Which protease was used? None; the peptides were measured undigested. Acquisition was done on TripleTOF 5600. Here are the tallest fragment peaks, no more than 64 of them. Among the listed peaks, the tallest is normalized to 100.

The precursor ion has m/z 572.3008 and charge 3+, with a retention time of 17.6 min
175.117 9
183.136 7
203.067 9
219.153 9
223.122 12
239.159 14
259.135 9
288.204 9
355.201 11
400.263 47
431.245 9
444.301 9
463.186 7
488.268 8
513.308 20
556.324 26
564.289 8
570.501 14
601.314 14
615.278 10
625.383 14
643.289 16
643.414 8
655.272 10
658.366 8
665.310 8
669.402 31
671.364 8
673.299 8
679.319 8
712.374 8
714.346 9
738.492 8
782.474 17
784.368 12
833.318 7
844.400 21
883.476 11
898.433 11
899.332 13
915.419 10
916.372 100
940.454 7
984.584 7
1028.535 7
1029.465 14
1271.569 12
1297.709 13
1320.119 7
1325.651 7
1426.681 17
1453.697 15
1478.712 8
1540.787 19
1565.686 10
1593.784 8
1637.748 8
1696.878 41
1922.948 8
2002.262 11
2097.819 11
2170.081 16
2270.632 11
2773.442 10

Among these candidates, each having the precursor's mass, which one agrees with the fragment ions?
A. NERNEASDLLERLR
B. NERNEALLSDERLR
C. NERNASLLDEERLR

Choice A, NERNEASDLLERLR. The b and y ions that match come to 12 for A, 10 for B and 8 for C.

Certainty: secure
Identified fragments:
* 175.117 = y1 +R
* 288.204 = y2 +L
* 444.301 = y3 +R
* 400.263 = y6^2 +LLE
* 601.314 = y10^2
* 658.366 = y11^2 +N
* 643.289 = b5
* 916.372 = b8 +ASD
* 1029.465 = b9 +L
* 1271.569 = b11 +LE
* 714.346 = b12^2 +R
* 1540.787 = b13 +L
* 556.324 = y4-NH3
* 669.402 = y5-NH3
* 782.474 = y6-NH3
* 984.584 = y8-NH3
* 1297.709 = y11-H2O
* 899.332 = b8-NH3
* 615.278 = a5
* 203.067 = internal SD